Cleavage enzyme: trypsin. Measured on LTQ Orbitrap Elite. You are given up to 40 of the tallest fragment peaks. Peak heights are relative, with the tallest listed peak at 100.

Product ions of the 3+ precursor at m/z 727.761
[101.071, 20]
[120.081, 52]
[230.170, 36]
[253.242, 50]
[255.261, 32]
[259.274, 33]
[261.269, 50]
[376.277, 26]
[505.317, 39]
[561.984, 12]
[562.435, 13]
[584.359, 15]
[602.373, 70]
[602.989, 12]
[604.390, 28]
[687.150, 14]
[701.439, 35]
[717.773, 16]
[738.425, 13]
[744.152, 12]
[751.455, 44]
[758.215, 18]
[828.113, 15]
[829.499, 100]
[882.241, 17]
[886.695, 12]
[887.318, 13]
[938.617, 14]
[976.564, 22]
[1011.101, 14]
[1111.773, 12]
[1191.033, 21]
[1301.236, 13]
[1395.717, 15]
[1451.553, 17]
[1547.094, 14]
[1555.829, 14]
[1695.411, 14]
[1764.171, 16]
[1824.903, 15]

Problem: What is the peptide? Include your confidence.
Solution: [TMT6plex]-SALTVQFVQNIFVEK[TMT6plex]
Confidence in the match: firm, 99%

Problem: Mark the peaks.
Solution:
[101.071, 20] Imm-Q
[120.081, 52] Imm-F
[230.170, 36] whole tag
[253.242, 50] unknown
[255.261, 32] unknown
[259.274, 33] unknown
[261.269, 50] unknown
[376.277, 26] y_1
[505.317, 39] y_2
[561.984, 12] unknown
[562.435, 13] unknown
[584.359, 15] b_4-H2O
[602.373, 70] b_4
[602.989, 12] unknown
[604.390, 28] y_3
[687.150, 14] unknown
[701.439, 35] b_5
[717.773, 16] unknown
[738.425, 13] unknown
[744.152, 12] unknown
[751.455, 44] y_4
[758.215, 18] unknown
[828.113, 15] unknown
[829.499, 100] b_6
[882.241, 17] unknown
[886.695, 12] unknown
[887.318, 13] unknown
[938.617, 14] unknown
[976.564, 22] b_7
[1011.101, 14] unknown
[1111.773, 12] unknown
[1191.033, 21] unknown
[1301.236, 13] unknown
[1395.717, 15] unknown
[1451.553, 17] unknown
[1547.094, 14] unknown
[1555.829, 14] unknown
[1695.411, 14] unknown
[1764.171, 16] unknown
[1824.903, 15] unknown

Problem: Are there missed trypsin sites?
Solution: Missed sites: 0.